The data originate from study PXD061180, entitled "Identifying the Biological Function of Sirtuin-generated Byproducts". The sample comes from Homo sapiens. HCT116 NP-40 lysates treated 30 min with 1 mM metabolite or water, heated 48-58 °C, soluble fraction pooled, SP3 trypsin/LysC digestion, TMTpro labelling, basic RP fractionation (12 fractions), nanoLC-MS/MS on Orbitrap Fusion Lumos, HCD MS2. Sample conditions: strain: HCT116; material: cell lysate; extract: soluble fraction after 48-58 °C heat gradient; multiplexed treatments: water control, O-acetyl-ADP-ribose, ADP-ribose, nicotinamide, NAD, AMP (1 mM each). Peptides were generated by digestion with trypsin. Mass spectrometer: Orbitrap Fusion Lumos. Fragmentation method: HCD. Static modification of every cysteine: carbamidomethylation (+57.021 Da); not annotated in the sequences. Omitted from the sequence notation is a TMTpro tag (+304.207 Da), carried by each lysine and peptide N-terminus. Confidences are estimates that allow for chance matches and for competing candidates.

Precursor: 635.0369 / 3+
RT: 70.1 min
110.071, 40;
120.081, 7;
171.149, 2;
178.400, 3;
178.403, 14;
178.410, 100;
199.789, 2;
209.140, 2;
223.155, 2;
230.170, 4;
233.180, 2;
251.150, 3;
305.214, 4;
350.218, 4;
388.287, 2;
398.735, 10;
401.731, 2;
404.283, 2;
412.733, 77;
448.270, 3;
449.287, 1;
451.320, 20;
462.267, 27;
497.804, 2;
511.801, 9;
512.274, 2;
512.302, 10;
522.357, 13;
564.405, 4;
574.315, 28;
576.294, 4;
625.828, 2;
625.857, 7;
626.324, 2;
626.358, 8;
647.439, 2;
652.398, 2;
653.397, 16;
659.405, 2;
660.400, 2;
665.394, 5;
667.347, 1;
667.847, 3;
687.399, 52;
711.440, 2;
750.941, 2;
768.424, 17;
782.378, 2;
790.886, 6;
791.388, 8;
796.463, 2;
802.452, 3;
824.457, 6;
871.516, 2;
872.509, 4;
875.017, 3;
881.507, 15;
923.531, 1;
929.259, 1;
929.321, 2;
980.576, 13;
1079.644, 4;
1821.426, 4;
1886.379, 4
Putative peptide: PGDLHVVLDMAK, 0.99
Chemical formula: C73[13C]14H145N17[15N]4O23S
Theoretical neutral mass: 1902.0894 Da
Precursor error: -0.3 ppm
Bonds covered: 9 of 11
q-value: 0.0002
What each peak is: 110.07 Imm-H, 223.16 internal-LH-CO, 251.15 internal-LH, 305.21 intact tag, 350.22 internal-LHV, 412.73 b5^2, 449.29 internal-LHVV, 451.32 y1, 462.27 b6^2, 511.80 b7^2, 512.30 b7^2 iso1, 522.36 y2, 574.32 b3, 625.86 b9^2, 626.36 b9^2 iso1, 653.40 y3, 659.41 a4, 665.39 y9^2, 687.40 b4, 768.42 y4, 796.46 a5, 824.46 b5, 881.51 y5, 923.53 b6, 980.58 y6, 1079.64 y7